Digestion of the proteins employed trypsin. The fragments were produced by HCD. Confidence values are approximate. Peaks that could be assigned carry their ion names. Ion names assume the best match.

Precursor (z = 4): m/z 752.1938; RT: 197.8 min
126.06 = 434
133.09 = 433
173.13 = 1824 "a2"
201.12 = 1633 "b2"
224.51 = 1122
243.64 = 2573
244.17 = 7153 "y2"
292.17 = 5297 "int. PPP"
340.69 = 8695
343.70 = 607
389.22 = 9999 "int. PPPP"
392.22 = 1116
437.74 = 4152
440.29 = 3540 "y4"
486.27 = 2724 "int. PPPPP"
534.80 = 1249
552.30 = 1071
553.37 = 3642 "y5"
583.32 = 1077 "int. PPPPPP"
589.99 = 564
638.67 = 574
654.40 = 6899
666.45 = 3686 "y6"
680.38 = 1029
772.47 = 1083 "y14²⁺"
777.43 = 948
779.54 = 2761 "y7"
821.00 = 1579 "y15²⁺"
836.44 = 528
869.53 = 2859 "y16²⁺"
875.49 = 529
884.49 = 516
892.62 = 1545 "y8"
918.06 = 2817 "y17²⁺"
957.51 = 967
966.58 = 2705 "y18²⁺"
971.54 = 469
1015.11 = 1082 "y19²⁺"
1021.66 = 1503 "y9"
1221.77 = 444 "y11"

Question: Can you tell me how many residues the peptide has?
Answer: It contains 29 residues.

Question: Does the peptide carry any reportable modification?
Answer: None to report.

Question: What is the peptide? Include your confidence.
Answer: VTPPPPPPPPPPPPPPPQSLELLLLPVPK, probability 0.99

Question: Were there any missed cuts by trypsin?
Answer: None.

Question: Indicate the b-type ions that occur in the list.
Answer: b2.

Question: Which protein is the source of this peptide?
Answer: Zinc finger protein 827 (ZNF827, Q17R98), residues 327 to 355.